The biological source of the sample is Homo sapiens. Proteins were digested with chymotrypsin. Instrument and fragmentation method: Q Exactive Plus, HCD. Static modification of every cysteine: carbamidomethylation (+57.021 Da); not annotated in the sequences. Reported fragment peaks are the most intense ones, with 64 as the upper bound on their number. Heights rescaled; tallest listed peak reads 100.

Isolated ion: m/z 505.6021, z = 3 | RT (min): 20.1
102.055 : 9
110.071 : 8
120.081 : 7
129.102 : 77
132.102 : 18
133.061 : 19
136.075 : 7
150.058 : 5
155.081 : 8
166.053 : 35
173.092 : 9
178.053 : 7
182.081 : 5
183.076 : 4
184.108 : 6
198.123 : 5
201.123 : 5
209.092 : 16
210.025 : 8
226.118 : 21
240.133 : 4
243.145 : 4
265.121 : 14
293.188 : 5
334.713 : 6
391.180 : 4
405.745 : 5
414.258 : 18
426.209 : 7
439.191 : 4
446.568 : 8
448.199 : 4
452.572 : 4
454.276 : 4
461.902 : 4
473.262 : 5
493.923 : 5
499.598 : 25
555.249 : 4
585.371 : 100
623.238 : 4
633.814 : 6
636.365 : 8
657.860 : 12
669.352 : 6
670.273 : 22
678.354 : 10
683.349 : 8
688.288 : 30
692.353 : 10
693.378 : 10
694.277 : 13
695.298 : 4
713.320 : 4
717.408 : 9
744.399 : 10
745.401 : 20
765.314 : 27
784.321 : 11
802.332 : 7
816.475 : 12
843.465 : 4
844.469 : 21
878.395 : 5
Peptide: EASREN[Deamidated]NKPRTVL
Assignment confidence: very strong, 99%
Close rivals: -
PTMs: deamidation on N6 | Elemental formula: C62H107N21O23 | Error: -0.3 ppm | Matched intensity: 42% | From protein: Serine/threonine-protein phosphatase 2A 55 kDa regulatory subunit B alpha isoform (PPP2R2A, P63151) | Protein's organism: Homo sapiens | Observed mass: 1513.784 Da | Residues the ladder does not order: S3-N6, P9-V12
Matched peaks:
- a1, 102.06
- y1, 132.10
- a2, 173.09
- b2-18, 183.08
- internal TV, 201.12
- internal NK, 243.15
- y5^2, 293.19
- y7-17^2, 405.75
- y7^2, 414.26
- b4-18, 426.21
- internal PRTV, 454.28
- prec-18^3, 499.60
- b5-18, 555.25
- y5, 585.37
- b11-18^2, 633.81
- y11^2, 657.86
- b6-18, 670.27
- b12-18^2, 683.35
- b6, 688.29
- b12^2, 692.35
- y12^2, 693.38
- b7-18, 784.32
- b7, 802.33